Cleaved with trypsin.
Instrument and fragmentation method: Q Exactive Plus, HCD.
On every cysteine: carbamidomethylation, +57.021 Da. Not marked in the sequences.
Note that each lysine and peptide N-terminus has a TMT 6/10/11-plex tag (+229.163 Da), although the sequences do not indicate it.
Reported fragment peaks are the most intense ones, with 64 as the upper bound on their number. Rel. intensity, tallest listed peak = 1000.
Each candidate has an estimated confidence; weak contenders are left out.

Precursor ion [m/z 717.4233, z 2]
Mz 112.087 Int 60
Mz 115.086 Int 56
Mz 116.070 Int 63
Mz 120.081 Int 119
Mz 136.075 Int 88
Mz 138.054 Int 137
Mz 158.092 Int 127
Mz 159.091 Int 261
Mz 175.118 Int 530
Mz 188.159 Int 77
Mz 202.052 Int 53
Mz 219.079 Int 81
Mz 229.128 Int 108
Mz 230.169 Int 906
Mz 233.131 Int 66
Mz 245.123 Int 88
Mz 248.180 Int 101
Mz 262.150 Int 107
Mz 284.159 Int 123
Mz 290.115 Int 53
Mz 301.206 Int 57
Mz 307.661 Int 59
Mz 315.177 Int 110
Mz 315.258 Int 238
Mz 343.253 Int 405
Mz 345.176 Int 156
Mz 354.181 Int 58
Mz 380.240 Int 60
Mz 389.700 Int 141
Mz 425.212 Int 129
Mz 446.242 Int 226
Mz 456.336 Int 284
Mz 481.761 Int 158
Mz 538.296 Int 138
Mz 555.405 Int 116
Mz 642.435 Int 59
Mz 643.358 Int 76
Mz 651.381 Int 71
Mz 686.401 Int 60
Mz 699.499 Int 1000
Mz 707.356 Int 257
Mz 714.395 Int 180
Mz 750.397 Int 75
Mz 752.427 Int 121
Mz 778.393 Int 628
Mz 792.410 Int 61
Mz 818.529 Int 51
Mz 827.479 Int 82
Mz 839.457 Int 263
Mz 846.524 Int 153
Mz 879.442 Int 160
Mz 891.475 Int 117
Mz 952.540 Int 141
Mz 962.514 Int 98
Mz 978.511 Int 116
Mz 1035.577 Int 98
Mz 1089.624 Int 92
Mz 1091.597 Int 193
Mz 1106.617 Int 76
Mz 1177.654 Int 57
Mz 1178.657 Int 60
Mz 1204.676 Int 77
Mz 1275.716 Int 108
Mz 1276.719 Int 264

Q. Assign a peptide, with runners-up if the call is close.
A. LLVSGFWGVAR (prob. 99%)

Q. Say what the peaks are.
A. 112.087 -> imm R-NH3, 120.081 -> imm F, 158.092 -> y1-NH3, 159.091 -> imm W, 175.118 -> y1, 229.128 -> y2-NH3, 230.169 -> whole tag, 315.258 -> a1, 343.253 -> b1, 456.336 -> b2, 555.405 -> b3, 642.435 -> b4, 792.410 -> y7, 818.529 -> a6, 846.524 -> b6, 879.442 -> y8, 978.511 -> y9, 1089.624 -> b8, 1091.597 -> y10

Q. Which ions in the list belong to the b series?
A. b1, b2, b3, b4, b6 and b8.

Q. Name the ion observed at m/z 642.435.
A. m/z 642.435 is due to b4, that is, the first 4 residues (LLVS), charge 1+.

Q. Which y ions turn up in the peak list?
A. y1, y7, y8, y9 and y10.

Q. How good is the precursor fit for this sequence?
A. The deviation from the calculated m/z of 717.4270 is -5.1 ppm.